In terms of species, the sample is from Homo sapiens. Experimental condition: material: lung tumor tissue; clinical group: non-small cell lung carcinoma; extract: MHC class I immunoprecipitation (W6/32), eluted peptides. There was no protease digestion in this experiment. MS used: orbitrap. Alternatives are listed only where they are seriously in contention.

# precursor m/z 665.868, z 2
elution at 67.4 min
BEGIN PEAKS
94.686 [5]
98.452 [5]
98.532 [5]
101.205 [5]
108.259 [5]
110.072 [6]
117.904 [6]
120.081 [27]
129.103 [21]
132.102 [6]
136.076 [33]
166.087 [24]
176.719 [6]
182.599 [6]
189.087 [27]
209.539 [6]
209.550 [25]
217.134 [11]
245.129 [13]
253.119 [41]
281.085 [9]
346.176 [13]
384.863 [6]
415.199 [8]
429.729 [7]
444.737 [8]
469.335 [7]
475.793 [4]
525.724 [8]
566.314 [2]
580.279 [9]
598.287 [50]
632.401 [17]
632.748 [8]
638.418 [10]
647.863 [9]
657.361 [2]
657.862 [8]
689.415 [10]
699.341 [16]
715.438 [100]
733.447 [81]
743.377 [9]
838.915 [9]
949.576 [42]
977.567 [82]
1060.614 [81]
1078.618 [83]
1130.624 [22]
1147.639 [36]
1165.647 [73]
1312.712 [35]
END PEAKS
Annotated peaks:
m/z 166.087: y1 +F
m/z 253.119: y2 +S
m/z 598.287: y5 +PFT
m/z 699.341: y6 +T
m/z 632.401: b5
m/z 733.447: b6 +T
m/z 977.567: b8 +PF
m/z 1078.618: b9 +T
m/z 1165.647: b10 +S
m/z 580.279: y5-18
m/z 715.438: b6-18
m/z 1060.614: b9-18
m/z 1147.639: b10-18
m/z 949.576: a8
m/z 189.087: internal TS
m/z 217.134: internal PF-28
m/z 245.129: internal PF
m/z 346.176: internal TPF
m/z 110.072: imm(H)
m/z 120.081: imm(F)
Possible sequences:
1. KPRHITPFTSF, 99%
PTMs: none
Molecular formula: C63H95N17O15
Species: Homo sapiens